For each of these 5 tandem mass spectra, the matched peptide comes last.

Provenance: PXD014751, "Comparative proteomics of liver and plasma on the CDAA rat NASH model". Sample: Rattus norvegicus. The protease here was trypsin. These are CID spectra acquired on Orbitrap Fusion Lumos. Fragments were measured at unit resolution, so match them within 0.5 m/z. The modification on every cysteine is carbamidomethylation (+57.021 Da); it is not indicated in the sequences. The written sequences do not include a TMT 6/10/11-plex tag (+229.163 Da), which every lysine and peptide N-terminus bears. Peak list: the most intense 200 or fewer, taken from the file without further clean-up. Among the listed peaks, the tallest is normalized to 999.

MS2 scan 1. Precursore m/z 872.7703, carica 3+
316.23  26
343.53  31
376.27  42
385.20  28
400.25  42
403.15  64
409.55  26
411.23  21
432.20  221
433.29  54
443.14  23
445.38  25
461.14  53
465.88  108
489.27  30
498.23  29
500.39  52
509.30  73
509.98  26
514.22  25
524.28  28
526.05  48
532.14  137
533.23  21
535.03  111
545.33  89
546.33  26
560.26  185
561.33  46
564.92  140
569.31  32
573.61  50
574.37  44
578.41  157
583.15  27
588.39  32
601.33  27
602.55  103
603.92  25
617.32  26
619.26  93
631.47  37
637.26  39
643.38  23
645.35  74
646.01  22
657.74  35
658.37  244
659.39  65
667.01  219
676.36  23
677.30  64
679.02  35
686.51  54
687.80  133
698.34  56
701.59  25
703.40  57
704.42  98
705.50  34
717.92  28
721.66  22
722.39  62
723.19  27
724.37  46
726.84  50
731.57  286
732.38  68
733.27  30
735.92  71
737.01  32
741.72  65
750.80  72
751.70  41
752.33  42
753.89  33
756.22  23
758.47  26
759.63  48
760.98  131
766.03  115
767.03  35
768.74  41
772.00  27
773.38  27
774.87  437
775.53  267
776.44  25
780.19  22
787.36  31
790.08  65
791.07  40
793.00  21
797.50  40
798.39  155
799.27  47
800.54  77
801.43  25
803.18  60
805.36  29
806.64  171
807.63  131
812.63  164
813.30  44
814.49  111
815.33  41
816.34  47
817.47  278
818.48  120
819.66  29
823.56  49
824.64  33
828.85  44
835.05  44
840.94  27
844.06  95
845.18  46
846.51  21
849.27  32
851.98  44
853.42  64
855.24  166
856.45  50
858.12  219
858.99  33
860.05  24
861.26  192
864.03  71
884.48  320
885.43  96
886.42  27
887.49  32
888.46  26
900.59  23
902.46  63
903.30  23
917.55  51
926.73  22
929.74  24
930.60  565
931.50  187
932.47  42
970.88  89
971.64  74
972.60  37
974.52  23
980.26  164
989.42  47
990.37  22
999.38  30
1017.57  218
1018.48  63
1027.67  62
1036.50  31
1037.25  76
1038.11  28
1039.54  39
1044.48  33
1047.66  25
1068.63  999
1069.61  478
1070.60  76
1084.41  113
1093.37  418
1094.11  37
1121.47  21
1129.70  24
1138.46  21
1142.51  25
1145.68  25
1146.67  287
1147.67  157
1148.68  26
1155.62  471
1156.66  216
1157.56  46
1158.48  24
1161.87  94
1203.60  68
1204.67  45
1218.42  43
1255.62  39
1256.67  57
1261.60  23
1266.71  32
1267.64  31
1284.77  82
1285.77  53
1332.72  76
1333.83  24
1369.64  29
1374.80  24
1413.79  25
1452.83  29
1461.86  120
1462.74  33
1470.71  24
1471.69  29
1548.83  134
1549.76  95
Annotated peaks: y3 432.20, y4 545.33, y5 658.37, y6 787.36, y7 884.48, y9 1068.63, y9(2+) 535.03, y10 1155.62, y10(2+) 578.41, y11 1284.77, y12 1413.79, y13 1470.71, y15(2+) 844.06, b3 560.26, b4 617.32, b5 704.42, b6 817.47, b7 930.60, b7(2+) 465.88, b8 1017.57, b9 1146.67, b10 1203.60, b11 1332.72, b11(2+) 667.01, b12 1461.86, b12(2+) 731.57, b13 1548.83, b13(2+) 774.87, b17(2+) 980.26, b19(2+) 1093.37, b20(2+) 1161.87, b13-18(2+) 766.03, b14-18(2+) 814.49, b15-18(2+) 858.12, y4 13C 546.33, b3 13C 561.33, y5 13C 659.39, b5 13C 705.50, b6 13C 818.48, y7 13C 885.43, b7 13C 931.50, b8 13C 1018.48, y9 13C 1069.61, b9 13C 1147.67, y10 13C 1156.66, b10 13C 1204.67, y11 13C 1285.77, b11 13C 1333.83, b12 13C 1462.74, b13 13C 1549.76
Possible sequences:
  CAVGSILSEGEESPSPELIHLY (prob. 99%)
Monoisotopic mass: 2615.2992 Da | Precursor mass error: -3.9 ppm | Backbone bonds with an ion: 17 of 21 | Protein: Testis expressed 264 (Tex264, A6I2V0) | Termini: one end was not made by the enzyme

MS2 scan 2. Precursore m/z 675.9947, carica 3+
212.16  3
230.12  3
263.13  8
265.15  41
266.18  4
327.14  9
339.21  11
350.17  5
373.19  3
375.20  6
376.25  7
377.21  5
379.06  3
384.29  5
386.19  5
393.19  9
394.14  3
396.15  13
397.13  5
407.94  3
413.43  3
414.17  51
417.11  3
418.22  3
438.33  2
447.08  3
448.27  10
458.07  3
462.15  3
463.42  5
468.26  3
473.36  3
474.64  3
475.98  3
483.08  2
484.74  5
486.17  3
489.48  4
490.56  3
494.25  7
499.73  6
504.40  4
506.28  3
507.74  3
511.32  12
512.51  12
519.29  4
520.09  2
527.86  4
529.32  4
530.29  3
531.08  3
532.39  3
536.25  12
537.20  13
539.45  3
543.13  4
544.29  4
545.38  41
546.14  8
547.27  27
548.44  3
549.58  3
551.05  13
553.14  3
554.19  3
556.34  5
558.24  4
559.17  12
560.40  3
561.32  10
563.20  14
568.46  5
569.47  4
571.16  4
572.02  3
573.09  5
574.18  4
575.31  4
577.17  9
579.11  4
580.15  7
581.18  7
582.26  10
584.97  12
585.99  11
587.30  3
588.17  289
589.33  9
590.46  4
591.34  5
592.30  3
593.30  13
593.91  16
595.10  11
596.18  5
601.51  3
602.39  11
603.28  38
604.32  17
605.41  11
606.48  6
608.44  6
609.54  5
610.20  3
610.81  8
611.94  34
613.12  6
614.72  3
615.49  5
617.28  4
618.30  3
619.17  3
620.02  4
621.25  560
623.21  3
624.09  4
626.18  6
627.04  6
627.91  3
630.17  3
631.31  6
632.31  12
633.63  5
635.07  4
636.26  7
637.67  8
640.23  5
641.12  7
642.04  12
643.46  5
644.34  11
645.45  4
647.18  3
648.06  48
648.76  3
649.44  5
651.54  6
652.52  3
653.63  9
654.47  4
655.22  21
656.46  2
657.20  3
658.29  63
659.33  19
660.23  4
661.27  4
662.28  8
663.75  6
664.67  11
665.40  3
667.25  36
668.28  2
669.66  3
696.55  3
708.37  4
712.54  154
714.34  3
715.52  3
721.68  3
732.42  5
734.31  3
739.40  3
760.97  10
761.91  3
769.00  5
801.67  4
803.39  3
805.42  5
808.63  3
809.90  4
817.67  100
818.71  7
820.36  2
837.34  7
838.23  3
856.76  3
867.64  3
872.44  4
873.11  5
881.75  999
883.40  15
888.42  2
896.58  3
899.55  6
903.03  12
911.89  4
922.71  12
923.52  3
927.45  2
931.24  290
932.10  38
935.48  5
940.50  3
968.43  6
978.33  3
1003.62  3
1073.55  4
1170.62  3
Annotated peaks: y2 265.15, y5 603.28, b8(2+) 648.06, b9(2+) 712.54, b12(2+) 881.75, b13(2+) 931.24, b13(3+) 621.25, y13(2+) or b11(2+) 817.67, y5 13C 604.32
Possible sequences:
  YEADEWDREPLQVF (prob. 99%)
Monoisotopic mass: 2024.9683 Da | Precursor mass error: -3.0 ppm | Backbone bonds with an ion: 4 of 13 | Protein: Alpha-mannosidase 2 (Man2a1, P28494) | Termini: one end was not made by the enzyme

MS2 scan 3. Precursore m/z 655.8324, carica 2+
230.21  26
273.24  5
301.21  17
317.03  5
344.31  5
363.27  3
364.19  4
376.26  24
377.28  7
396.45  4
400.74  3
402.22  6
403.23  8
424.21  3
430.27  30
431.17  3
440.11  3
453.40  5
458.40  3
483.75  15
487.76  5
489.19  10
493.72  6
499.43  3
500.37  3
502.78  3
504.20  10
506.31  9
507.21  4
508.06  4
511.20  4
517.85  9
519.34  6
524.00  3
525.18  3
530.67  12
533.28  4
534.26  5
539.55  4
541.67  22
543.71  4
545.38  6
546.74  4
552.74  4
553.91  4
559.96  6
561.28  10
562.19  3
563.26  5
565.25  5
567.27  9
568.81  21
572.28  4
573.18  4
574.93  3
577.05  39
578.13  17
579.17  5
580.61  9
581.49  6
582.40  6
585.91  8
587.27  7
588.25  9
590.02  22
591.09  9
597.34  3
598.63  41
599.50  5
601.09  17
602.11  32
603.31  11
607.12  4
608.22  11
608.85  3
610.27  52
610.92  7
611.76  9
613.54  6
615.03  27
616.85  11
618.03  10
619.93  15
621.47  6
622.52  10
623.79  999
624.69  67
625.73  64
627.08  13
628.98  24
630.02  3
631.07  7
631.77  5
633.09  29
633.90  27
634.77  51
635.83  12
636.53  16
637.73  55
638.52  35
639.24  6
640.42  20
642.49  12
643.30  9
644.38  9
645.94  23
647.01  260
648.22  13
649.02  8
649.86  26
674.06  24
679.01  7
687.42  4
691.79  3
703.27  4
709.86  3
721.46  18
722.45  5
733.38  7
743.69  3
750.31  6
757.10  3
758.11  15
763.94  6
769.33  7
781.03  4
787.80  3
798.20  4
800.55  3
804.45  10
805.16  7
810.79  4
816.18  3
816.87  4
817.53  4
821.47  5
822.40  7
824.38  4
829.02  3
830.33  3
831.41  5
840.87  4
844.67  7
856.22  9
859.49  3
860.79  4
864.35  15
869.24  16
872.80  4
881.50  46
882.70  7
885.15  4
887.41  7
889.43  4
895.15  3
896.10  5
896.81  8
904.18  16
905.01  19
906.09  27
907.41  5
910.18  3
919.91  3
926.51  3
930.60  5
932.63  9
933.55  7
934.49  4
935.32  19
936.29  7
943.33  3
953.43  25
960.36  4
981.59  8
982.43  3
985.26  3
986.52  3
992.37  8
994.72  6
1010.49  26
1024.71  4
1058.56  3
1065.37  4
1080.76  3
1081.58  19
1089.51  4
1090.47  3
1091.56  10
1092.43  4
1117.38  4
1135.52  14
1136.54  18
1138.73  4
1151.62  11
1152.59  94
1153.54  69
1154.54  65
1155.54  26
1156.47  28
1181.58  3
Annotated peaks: y1 376.26, y5 881.50, y6 1010.49, b2 430.27, precursor-18(2+) 647.01, y1 13C 377.28, b2 13C 431.17, y5 13C 882.70
Possible sequences:
  AECCGQK (prob. 85%)
Monoisotopic mass: 1309.6524 Da | Precursor mass error: -1.7 ppm | Backbone bonds with an ion: 3 of 6 | Protein: Torsin-1A (Tor1a, Q68G38) | Termini: one end was not made by the enzyme

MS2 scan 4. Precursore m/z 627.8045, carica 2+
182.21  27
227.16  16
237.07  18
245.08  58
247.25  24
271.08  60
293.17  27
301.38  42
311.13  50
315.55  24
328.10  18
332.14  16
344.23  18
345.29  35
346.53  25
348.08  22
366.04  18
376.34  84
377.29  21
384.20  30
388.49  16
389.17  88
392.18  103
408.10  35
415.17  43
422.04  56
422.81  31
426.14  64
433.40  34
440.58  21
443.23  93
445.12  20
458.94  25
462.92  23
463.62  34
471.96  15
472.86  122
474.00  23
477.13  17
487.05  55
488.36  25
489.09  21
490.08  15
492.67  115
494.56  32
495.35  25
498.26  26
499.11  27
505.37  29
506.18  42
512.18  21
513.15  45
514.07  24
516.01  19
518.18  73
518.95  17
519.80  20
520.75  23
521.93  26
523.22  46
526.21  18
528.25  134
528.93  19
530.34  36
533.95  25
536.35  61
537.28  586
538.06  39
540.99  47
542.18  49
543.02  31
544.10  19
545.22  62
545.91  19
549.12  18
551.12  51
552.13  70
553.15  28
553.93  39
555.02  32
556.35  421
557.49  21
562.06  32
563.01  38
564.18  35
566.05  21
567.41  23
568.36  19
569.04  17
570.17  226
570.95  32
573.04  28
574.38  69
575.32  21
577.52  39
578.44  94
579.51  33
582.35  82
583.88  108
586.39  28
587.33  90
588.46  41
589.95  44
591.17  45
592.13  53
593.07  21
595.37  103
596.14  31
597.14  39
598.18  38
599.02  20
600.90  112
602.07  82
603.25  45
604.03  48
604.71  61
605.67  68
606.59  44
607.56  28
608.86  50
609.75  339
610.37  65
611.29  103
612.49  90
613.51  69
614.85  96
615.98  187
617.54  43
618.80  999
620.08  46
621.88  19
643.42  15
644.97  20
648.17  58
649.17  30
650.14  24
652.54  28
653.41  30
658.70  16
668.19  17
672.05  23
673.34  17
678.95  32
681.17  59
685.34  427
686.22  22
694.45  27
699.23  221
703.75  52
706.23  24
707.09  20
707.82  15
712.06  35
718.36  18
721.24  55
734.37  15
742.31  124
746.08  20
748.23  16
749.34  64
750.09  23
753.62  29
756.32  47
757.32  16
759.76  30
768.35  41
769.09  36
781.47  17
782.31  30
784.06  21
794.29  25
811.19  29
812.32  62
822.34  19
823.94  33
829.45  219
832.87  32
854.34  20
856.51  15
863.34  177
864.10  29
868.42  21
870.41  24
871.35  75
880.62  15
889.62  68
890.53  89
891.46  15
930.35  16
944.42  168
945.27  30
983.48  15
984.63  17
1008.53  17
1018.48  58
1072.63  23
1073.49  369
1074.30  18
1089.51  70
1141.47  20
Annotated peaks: y2 311.13, y4 513.15, y5 570.17, y6 699.23, b2 443.23, b3 556.35, b4 685.34, b5 742.31, b6 829.45, b7 944.42, b8 1073.49, y3-18 408.10, y5-18 552.13, y6-18 681.17, y7-18 794.29, a3 528.25, precursor-18(2+) 618.80, y5-18 13C 553.15, b3 13C 557.49, b4 13C 686.22, b7 13C 945.27, b8 13C 1074.30
Possible sequences:
  NVLEGSDEY (prob. 99%)
Monoisotopic mass: 1253.5979 Da | Precursor mass error: -2.7 ppm | Backbone bonds with an ion: 7 of 8 | Termini: one end was not made by the enzyme

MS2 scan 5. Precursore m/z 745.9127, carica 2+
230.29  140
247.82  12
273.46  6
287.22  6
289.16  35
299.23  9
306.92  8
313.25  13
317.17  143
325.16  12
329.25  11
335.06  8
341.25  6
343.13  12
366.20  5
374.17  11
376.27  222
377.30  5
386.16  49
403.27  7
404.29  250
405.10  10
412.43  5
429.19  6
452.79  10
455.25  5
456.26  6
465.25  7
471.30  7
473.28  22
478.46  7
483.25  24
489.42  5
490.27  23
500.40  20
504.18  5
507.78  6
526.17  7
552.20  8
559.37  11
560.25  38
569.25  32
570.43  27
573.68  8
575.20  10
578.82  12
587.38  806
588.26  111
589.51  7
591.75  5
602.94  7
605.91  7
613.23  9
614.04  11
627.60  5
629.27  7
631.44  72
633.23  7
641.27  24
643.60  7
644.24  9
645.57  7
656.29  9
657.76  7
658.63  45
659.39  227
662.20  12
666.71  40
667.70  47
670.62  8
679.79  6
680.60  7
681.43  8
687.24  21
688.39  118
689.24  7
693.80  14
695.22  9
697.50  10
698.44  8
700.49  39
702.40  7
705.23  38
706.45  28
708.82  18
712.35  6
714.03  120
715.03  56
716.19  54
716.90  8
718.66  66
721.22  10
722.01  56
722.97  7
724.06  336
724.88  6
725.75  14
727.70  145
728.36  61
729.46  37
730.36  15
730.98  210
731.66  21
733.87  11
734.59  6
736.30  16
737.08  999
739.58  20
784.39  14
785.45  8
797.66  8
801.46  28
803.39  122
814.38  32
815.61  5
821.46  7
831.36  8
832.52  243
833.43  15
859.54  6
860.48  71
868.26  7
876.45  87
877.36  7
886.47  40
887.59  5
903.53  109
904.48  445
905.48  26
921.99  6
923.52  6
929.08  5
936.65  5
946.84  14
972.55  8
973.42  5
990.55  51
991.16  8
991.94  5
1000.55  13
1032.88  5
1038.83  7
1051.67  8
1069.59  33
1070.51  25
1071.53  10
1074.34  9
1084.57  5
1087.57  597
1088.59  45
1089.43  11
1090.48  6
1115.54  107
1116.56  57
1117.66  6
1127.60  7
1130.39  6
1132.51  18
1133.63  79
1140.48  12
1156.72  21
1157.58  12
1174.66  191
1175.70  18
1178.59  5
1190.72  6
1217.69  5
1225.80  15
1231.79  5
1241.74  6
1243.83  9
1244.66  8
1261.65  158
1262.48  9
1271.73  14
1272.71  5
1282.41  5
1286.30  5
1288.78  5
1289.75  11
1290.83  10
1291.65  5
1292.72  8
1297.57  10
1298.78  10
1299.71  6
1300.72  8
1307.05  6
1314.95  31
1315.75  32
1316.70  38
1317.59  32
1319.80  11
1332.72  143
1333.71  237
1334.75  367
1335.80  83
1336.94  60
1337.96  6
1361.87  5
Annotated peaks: y2 490.27, y3 587.38, y4 688.39, y6 832.52, y7 903.53, y8 990.55, y9 1087.57, y10 1174.66, b1 317.17, b2 404.29, b5 659.39, b7 803.39, b8 904.48, b10 1115.54, y6-18 814.38, y9-18 1069.59, y10-18 1156.72, b2-18 386.16, b3-18 483.25, b5-18 641.27, a1 289.16, a4 560.25, a5 631.44, a8 876.45, y1 or a2 376.27, precursor-18(2+) 737.08, b2 13C 405.10, y4 13C 689.24, y6 13C 833.43, b8 13C 905.48, y9 13C 1088.59, b10 13C 1116.56, y10-18 13C 1157.58, y10 13C 1175.70
Possible sequences:
  SSPSASGTPNK (prob. 99%)
Monoisotopic mass: 1489.8142 Da | Precursor mass error: -2.3 ppm | Backbone bonds with an ion: 9 of 10 | Protein: Non-muscle caldesmon (Cald1, Q62736) | Termini: one end was not made by the enzyme